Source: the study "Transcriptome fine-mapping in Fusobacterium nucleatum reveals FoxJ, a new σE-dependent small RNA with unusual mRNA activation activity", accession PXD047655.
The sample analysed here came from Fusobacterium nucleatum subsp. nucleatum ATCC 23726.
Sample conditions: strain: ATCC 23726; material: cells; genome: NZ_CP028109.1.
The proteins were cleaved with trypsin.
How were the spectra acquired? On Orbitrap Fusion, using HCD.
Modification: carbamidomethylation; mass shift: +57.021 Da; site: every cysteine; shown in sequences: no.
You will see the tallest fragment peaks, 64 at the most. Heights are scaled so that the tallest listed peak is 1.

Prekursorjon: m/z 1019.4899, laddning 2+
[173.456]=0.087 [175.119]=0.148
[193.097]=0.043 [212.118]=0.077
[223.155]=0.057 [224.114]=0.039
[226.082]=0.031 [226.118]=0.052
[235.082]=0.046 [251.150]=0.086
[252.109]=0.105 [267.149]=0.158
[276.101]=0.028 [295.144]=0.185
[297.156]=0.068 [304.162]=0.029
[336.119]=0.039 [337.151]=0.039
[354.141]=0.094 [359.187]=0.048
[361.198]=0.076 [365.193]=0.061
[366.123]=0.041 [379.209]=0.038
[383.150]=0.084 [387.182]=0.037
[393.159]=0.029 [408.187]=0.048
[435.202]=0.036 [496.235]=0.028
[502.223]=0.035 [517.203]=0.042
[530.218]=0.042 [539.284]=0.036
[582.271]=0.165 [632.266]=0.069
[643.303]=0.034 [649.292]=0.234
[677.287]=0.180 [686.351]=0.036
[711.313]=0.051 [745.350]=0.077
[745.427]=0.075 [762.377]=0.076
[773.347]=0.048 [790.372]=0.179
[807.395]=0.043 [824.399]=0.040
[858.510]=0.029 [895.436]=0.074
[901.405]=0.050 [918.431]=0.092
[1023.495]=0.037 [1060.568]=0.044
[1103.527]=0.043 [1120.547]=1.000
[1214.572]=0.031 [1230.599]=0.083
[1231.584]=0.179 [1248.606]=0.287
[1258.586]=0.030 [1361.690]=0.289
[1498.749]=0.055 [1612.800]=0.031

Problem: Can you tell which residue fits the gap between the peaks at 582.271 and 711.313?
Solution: Measured gap 129.042 versus residue mass 129.043: a match to glutamate (E).

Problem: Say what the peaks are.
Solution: 175.119 = y1 | 223.155 = int(HL-CO) | 224.114 = int(NH-CO) | 226.118 = int(QP) | 251.150 = int(HL) | 252.109 = int(NH) | 267.149 = a2 | 295.144 = b2 | 297.156 = int(PQA) | 304.162 = y2 | 365.193 = int(NHL) | 379.209 = int(HLQ) | 383.150 = int(MNH) | 393.159 = int(FMN) | 435.202 = y3 | 496.235 = int(MNHL) | 530.218 = int(FMNH) | 539.284 = int(PQALE) | 582.271 = y4 | 649.292 = a5 | 677.287 = b5 | 686.351 = int(PQALEF) | 711.313 = y5 | 762.377 = a6 | 773.347 = b6-NH3 | 790.372 = b6 | 824.399 = y6 | 895.436 = y7 | 901.405 = b7-NH3 | 918.431 = b7 | 1023.495 = y8 | 1103.527 = y9-NH3 | 1120.547 = y9 | 1214.572 = b10 | 1230.599 = y10-H2O | 1231.584 = y10-NH3 | 1248.606 = y10 | 1361.690 = y11 | 1498.749 = y12 | 1612.800 = y13

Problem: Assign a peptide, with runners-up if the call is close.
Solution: FFMNHLQPQALEFMER - 0.99

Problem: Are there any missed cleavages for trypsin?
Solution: None present.

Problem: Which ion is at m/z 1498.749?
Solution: m/z: 1498.749 | Ion: y12 | Description: the last 12 residues (HLQPQALEFMER), charge 1+